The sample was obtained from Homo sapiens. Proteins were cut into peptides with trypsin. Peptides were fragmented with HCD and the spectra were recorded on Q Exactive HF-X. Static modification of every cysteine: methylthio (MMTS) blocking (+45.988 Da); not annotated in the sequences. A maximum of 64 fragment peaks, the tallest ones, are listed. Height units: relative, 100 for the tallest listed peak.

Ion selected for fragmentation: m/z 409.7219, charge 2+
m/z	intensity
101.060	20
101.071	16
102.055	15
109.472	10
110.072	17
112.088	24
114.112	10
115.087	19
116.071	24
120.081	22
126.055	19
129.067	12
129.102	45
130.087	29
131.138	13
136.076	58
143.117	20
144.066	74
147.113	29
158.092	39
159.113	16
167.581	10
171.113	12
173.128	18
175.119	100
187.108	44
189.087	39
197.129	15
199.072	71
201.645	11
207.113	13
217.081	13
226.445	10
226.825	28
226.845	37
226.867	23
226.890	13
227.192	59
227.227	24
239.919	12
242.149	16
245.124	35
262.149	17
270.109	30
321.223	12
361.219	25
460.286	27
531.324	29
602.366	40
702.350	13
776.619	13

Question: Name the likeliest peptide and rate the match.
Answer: DTAAVVSR
Confidence in the match: 99%
Other possibilities: none in contention

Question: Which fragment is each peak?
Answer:
y1	175.12
y2	262.15
y3	361.22
y4	460.29
y5	531.32
y6	602.37
b2	217.08
y1-NH3	158.09
y2-NH3	245.12
b2-H2O	199.07
b3-H2O	270.11
a2	189.09
int. AAV	242.15
imm. R-NH3	112.09

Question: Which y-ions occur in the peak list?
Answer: y1, y2, y3, y4, y5 and y6.